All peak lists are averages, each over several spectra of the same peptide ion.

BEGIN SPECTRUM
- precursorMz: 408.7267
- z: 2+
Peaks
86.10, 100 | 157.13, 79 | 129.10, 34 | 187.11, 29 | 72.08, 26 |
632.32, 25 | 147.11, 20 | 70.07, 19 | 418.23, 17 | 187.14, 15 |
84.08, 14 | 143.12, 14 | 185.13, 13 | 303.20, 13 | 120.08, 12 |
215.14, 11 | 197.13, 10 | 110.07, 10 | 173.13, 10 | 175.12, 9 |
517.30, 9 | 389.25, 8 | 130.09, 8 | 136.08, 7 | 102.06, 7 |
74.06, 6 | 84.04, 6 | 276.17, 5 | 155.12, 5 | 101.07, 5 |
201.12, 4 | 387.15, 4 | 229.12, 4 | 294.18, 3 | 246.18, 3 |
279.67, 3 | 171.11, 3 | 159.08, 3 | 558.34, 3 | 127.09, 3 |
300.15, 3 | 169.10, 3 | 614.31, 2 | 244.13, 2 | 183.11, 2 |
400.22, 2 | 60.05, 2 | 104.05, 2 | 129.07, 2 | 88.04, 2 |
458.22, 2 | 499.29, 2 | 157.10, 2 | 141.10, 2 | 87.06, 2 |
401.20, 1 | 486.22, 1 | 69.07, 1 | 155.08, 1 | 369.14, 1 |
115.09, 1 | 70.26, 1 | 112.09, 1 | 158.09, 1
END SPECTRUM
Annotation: 147.11 = y1, 246.18 = y2, 303.20 = y3, 418.23 = y4, 517.30 = y5, 632.32 = y6, 185.13 = b2, 300.15 = b3, 129.10 = y1-H2O, 130.09 = y1-NH3, 400.22 = y4-H2O, 401.20 = y4-NH3, 614.31 = y6-H2O, 157.13 = a2, 157.10 = int GV, 201.12 = int ID-CO, 229.12 = int ID, 387.15 = int DVN[Deamidated]G, 72.08 = imm(V), 84.08 = imm(K-NH3), 86.10 = imm(L/I), 88.04 = imm(D)
Hits:
#1 AIDVN[Deamidated]GVK, 99%
Mods: deamidation on N5
Intensity explained: 62%
Backbone bonds with an ion: 6 of 7

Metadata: Sample from Escherichia coli. The data were collected using HCD fragmentation.